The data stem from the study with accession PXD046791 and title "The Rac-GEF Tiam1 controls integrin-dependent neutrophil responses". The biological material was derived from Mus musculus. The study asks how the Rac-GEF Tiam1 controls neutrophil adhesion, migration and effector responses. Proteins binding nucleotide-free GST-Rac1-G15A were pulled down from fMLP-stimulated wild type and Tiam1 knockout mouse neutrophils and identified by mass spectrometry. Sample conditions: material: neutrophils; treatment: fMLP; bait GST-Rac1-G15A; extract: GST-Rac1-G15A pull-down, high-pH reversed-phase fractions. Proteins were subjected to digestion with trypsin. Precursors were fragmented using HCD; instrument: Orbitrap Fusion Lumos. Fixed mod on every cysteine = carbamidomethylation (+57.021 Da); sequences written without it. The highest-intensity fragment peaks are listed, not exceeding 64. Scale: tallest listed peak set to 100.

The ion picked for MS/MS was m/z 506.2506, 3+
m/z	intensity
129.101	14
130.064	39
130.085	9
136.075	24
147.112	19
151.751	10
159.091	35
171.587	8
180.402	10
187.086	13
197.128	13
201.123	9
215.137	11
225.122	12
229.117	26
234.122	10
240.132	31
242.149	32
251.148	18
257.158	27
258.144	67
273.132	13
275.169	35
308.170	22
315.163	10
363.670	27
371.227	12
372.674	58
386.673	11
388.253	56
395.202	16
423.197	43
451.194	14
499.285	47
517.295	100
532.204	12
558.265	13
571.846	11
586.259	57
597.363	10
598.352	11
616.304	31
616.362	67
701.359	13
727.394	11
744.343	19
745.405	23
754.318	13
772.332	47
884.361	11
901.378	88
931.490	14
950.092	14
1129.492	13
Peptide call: N(deam)GIHYWEVELQK (99%)
Modified residues: deamidation on N1
Mass error: -3.8 ppm
Matched intensity: 77%
Cleavages seen: 10 of 11
From protein: E3 ubiquitin/ISG15 ligase TRIM25 (Trim25, Q61510)
Organism: Mus musculus
Observed mass: 1515.730 Da
Order not shown by the fragments: G2-I3
Matched peaks:
129.101: y1-H2O
130.085: y1-NH3
136.075: immonium Y
147.112: y1
159.091: immonium W
201.123: int(EV-CO)
229.117: int(EV)
242.149: int(LQ)
251.148: int(IH)
257.158: y2-H2O
258.144: a3
275.169: y2
308.170: int(GIH)
371.227: y3-NH3
386.673: b6++
388.253: y3
395.202: a4
423.197: b4
451.194: b7++
499.285: y4-H2O
517.295: y4
558.265: a5
586.259: b5
598.352: y5-H2O
616.304: y9++
616.362: y5
701.359: y11++
727.394: y6-H2O
744.343: a6
745.405: y6
754.318: b6-H2O
772.332: b6
884.361: b7-NH3
901.378: b7
931.490: y7
1129.492: b9